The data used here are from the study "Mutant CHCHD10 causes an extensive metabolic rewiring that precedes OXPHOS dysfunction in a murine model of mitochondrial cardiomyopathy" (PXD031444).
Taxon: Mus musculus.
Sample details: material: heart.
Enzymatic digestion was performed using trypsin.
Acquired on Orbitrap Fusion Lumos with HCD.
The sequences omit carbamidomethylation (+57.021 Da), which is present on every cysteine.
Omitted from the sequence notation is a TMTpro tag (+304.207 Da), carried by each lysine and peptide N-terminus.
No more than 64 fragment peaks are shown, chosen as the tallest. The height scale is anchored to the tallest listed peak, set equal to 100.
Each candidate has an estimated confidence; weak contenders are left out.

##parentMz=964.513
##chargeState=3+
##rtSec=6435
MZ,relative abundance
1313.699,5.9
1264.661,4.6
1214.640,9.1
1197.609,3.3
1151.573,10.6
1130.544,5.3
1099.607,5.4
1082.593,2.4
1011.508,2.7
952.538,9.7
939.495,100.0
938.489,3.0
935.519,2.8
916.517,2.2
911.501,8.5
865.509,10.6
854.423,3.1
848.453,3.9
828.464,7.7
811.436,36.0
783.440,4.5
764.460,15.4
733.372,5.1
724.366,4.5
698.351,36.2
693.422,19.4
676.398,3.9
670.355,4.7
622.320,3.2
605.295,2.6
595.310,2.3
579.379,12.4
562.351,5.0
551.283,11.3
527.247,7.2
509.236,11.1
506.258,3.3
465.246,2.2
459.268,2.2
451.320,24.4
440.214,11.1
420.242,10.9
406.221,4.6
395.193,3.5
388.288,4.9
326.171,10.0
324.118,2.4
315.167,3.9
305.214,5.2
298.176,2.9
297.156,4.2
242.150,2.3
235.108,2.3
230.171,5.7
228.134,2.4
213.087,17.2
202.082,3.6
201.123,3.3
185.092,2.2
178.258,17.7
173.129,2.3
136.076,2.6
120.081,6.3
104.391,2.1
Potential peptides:
1. DMFLQPDLNSLVDFSTANQK	almost certain
PTMs: only the fixed ones
Formula: C116[13C]14H205N27[15N]4O40S
Theoretical neutral mass: 2890.5032 Da
Explained intensity: 79%
Organism: Mus musculus
Measured neutral mass: 2890.517 Da
Ions assigned:
451.32	y1 +K
579.38	y2 +Q
693.42	y3 +N
764.46	y4 +A
865.51	y5 +T
952.54	y6 +S
1099.61	y7 +F
1214.64	y8 +D
1313.70	y9 +V
420.24	b1 +D
551.28	b2 +M
698.35	b3 +F
811.44	b4 +L
939.50	b5 +Q
1151.57	b7 +PD
1264.66	b8 +L
562.35	y2-17
676.40	y3-17
935.52	y6-17
1197.61	y8-17
670.36	a3
783.44	a4
911.50	a5
173.13	internal SL-28
185.09	internal PD-28
201.12	internal SL
202.08	internal NS
213.09	internal PD
228.13	internal LN
235.11	internal FS
242.15	internal LQ
297.16	internal LNS-18
315.17	internal LNS
326.17	internal PDL
440.21	internal PDLN
527.25	internal PDLNS
120.08	immonium F
305.21	intact tag